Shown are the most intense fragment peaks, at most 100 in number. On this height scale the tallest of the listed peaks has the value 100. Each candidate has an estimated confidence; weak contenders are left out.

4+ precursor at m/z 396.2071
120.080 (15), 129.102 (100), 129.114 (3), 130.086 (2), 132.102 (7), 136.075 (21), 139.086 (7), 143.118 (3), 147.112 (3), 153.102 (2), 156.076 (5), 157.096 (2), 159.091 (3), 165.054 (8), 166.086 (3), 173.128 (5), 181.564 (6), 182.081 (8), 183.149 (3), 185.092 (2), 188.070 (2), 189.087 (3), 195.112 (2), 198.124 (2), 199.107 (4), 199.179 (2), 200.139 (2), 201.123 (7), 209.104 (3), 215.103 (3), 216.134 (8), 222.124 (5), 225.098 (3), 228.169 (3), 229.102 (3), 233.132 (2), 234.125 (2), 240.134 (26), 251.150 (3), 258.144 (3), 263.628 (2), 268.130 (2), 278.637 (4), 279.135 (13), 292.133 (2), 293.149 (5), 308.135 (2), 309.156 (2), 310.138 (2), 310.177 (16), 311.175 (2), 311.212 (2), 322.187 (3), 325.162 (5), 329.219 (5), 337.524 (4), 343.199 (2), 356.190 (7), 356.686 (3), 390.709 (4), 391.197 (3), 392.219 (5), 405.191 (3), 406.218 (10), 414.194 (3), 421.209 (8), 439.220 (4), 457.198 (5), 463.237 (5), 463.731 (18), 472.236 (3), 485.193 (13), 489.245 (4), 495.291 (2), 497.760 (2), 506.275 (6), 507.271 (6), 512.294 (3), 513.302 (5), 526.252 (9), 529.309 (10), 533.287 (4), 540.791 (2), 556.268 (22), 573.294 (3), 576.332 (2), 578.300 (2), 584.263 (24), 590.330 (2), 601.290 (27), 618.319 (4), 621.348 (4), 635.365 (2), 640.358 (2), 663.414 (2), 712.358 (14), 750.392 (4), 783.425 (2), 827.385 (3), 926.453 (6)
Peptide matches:
- QGRC(cam)VKVDLSEKY, probability 99%
Mods: carbamidomethylation on C4 | Molecular formula: C67H112N20O22S | Theoretical neutral mass: 1580.7981 Da | Bonds covered: 7 of 12 | Protein: Matrin-3 (MATR3, P43243) | Precursor neutral mass: 1580.799 Da | Order taken from the database: Q1-C4, K6-D8
Fragment annotation: 129.114 (Imm-R); 136.075 (Imm-Y); 182.081 (y(1)); 263.628 (y(4)++); 293.149 (y(2)-NH3); 310.177 (y(2)); 325.162 (b(3)-NH3); 343.199 (KVD internal); 356.190 (b(6)-H2O++); 356.686 (b(6)-NH3++); 406.218 (b(7)-NH3++); 421.209 (y(3)-H2O); 439.220 (y(3)); 463.237 (b(8)-H2O++); 463.731 (b(8)-NH3++); 472.236 (b(8)++); 485.193 (b(4)-NH3); 526.252 (y(4)); 540.791 (y(9)++); 573.294 (a(5)); 584.263 (b(5)-NH3); 601.290 (b(5)); 712.358 (b(6)-NH3); 926.453 (b(8)-NH3)

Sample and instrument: Material from Homo sapiens was analysed. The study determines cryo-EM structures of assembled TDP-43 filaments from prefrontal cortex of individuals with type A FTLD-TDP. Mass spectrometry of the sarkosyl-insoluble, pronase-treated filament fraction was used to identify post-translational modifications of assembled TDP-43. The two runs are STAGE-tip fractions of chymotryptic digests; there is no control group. Protein cleavage by chymotrypsin. Acquisition: HCD on Orbitrap Eclipse.